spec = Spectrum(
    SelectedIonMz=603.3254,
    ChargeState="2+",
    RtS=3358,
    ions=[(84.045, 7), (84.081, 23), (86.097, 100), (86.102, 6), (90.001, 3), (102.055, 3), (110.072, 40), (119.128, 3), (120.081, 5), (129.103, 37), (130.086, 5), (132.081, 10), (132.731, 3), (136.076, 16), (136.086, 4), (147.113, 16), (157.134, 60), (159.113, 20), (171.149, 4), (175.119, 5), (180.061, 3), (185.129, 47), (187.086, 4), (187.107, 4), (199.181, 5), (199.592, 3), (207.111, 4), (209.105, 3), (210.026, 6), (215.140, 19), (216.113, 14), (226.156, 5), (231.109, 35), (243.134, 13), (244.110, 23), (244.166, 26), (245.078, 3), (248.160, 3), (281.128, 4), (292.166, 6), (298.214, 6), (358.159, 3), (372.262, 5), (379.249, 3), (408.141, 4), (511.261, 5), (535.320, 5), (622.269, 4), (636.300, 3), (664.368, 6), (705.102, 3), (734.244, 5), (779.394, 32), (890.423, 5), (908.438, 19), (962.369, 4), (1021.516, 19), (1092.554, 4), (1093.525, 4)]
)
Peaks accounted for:
- 147.113: y1
- 244.166: y2
- 372.262: y3
- 535.320: y4
- 664.368: y5
- 779.394: y6
- 908.438: y7
- 1021.516: y8
- 511.261: y8++
- 1092.554: y9
- 185.129: b2
- 298.214: b3
- 129.103: y1-H2O
- 130.086: y1-NH3
- 226.156: y2-H2O
- 890.423: y7-H2O
- 157.134: a2
- 215.140: internal LE-CO
- 243.134: internal LE
- 245.078: internal ED
- 292.166: internal YK
- 358.159: internal LED
- 408.141: internal DEY
- 84.045: imm(E-H2O)
- 84.081: imm(K-NH3)
- 86.097: imm(L/I)
- 102.055: imm(E)
- 136.076: imm(Y)
Plausible peptides:
1. LALEDEYKPK | high
Mods: none; Calculated mass: 1204.6340 Da; Matched intensity: 68%; Bond coverage: 9 of 9; Organism: Helicobacter pylori; Precursor neutral mass: 1204.636 Da; Order not fixed by the main ion series: none

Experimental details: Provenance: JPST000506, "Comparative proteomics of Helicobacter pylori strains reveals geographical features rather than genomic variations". Experimental condition: organism: Helicobacter pylori. The protein sample was treated with trypsin for digestion.